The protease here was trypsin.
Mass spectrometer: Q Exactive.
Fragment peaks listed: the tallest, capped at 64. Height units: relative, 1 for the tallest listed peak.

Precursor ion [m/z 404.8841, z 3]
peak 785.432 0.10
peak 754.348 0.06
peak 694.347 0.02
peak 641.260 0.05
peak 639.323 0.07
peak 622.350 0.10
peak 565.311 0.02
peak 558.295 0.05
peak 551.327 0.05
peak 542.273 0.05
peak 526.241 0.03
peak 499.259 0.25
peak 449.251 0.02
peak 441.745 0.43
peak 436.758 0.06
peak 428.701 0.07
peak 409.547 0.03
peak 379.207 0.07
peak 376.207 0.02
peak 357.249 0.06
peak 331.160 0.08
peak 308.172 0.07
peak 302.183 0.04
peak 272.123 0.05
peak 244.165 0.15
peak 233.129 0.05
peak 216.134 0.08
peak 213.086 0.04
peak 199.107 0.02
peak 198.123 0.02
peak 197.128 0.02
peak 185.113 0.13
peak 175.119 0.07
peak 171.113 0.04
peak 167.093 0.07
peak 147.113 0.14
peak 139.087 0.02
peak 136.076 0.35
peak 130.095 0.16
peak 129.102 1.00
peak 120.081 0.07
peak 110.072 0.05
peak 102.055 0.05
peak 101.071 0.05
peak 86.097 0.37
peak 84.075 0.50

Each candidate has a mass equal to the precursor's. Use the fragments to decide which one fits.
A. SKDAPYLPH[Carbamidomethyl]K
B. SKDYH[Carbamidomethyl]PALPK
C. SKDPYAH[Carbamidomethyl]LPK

The answer is C, SKDPYAH[Carbamidomethyl]LPK.

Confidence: 90%
Ions assigned:
imm. L/I: 86.10
imm. H: 110.07
y1-H2O+: 129.10
imm. Y: 136.08
y1+: 147.11
b2-H2O+: 198.12
b2-NH3+: 199.11
DP internal: 213.09
b2+: 216.13
y2+: 244.17
H[Carbamidomethyl]L internal: 308.17
b3+: 331.16
y3+: 357.25
AH[Carbamidomethyl]L internal: 379.21
b7++: 428.70
y7++: 441.75
y8++: 499.26
PYAH[Carbamidomethyl] internal: 526.24
YAH[Carbamidomethyl]L internal: 542.27
y4+: 551.33
PYAH[Carbamidomethyl]L internal: 639.32
y6+: 785.43